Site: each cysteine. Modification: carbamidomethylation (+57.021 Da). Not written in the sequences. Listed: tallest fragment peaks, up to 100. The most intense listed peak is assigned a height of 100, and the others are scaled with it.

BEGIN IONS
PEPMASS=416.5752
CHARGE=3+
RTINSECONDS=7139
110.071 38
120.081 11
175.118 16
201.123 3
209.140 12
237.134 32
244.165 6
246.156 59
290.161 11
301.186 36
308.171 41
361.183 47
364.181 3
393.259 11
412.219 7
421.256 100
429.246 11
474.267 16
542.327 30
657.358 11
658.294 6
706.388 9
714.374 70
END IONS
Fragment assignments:
mz,ion
421.256,b(4)
714.374,y(7)
308.171,b(3)
110.071,imm(H)
301.186,y(3)
237.134,b(2)
542.327,y(5)
474.267,b(9)++
209.140,a(2)
290.161,b(3)-H2O
657.358,y(6)
429.246,y(4)
393.259,a(4)
706.388,b(7)
412.219,y(4)-NH3
244.165,y(2)
Proposed peptide: HVALLGDLQGPK [firm]
Elemental formula: C56H94N16O16 | Error: +0.3 ppm | Backbone bonds with an ion: 9 of 11 | From protein: Pyruvate kinase (pykA, Q88N54) | Location: 62-73 | Species: Pseudomonas putida | Observed mass: 1246.704 Da

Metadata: The sample under study is from Pseudomonas putida KT2440. Recorded for this sample: strain: PaW85 (KT2440 isogenic); material: whole cells; genotype: truA deletion; medium: M9 glucose + casamino acids; time: mid-log phase. Proteins were subjected to digestion with trypsin. Instrument of acquisition: LTQ Orbitrap XL.